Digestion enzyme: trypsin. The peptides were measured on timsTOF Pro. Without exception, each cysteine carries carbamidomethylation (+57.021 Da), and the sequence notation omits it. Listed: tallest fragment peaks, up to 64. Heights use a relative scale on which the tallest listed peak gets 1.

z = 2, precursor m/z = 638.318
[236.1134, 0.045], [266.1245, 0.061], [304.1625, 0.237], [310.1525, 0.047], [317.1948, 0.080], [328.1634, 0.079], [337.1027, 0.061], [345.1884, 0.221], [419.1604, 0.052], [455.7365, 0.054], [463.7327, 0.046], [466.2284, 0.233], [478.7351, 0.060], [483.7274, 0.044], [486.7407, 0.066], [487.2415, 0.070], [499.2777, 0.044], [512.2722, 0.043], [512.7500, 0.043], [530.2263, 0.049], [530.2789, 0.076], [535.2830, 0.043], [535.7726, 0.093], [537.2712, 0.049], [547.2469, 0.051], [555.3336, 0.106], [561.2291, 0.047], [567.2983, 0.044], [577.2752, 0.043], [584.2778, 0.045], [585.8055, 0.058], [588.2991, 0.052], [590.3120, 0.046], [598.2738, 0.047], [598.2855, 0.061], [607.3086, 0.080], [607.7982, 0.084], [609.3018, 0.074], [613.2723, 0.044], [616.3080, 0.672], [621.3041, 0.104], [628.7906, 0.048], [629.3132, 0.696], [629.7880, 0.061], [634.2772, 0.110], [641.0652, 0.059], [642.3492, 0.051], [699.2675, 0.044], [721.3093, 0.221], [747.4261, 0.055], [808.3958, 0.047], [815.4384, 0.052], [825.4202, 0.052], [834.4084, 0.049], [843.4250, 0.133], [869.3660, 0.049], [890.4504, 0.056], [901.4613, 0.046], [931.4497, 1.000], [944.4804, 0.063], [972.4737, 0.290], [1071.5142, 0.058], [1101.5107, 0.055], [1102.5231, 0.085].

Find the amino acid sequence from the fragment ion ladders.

Taking the precursor at m/z 638.318 with its charge of 2+, we get a neutral mass of 1274.621 Da.

In the y series, reading runs from the C-terminus and begins at water plus a proton (19.018):
y2 304.1625: +285.1447 = a gap (could be E + R, or V + W, in either order)
y4 547.2469: +243.0844 = a gap (could be D + Q, or E + N, or G + W, in either order)
y5 634.2772: +87.0303 = S
y6 721.3093: +87.0321 = S
y7 834.4084: +113.0991 = L/I
From the last y ion to the intact peptide (MH+): 441.22 = a gap, left open

b ions, from the N-terminus, starting at a proton (1.007):
b 555.3336: +554.3263 = a gap, left open
b 642.3492: +87.0156 = S
b 843.4250: +201.0758 = a gap (could be N + S, in either order)
b 972.4737: +129.0487 = E
b 1101.5107: +129.0370 = E
Taking water and the last b ion from MH+ leaves 156.11 = R

The complement of y 547.2469 lies 114.04 from b 843.4250: N

Result: <gap 441.22>LSSNEER, incomplete where a mass is shown. L stands for leucine or isoleucine, which have the same mass.

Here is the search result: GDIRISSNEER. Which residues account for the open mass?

- GDIR: calculated 441.234, observed 441.22
Peptide mass: 1274.621 Da (calculated).

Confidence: confident, 99%
Fragment assignments:
y2	304.1625
b9²⁺	486.7407
y8-NH3²⁺	487.2415
y4-NH3	530.2263
y4	547.2469
b5	555.3336
parent-H2O²⁺	629.3132
y5	634.2772
b6	642.3492
y6	721.3093
a8	815.4384
b8-H2O	825.4202
y7	834.4084
b8	843.4250
a9	944.4804
b9	972.4737
b10	1101.5107